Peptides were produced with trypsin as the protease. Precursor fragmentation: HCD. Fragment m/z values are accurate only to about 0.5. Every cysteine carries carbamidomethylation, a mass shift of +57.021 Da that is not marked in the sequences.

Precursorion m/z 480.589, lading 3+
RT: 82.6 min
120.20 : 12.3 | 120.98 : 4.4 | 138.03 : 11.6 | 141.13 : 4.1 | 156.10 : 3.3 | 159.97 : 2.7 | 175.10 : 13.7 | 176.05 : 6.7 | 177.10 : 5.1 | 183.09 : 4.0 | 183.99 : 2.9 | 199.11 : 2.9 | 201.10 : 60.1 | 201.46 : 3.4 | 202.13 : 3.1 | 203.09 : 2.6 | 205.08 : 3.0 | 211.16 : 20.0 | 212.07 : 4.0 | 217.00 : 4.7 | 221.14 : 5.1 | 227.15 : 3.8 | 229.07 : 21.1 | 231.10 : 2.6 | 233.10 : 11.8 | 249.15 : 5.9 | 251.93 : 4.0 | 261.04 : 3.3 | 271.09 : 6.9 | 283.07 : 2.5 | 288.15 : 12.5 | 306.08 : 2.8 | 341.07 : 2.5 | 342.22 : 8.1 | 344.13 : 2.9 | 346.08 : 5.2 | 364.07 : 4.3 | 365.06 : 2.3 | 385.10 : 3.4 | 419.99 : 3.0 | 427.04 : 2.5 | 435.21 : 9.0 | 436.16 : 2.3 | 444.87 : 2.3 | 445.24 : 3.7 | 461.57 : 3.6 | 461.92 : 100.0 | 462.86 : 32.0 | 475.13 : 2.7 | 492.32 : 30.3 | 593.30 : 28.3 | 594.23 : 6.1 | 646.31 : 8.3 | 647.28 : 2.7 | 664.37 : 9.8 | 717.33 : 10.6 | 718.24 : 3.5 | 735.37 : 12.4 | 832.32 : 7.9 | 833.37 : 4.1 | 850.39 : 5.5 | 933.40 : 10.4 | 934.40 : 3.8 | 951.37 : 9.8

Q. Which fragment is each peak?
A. 175.10 (y1 +R), 288.15 (y2 +L), 435.21 (y3 +F), 492.32 (y4 +G), 593.30 (y5 +T), 664.37 (y6 +A), 735.37 (y7 +A), 850.39 (y8 +D), 951.37 (y9 +T), 229.07 (b2 +DL), 342.22 (b3 +L), 271.09 (y2-NH3), 646.31 (y6-H2O), 717.33 (y7-H2O), 933.40 (y9-H2O), 211.16 (b2-H2O), 201.10 (a2), 120.20 (immonium F), 436.16 (y3 isotope), 594.23 (y5 isotope), 718.24 (y7-H2O isotope)

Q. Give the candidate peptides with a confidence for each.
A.
1) DLLFTDAATGFLR [almost certain, 99%]

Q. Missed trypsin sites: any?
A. No.

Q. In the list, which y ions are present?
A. y1, y2, y3, y4, y5, y6, y7, y8 and y9.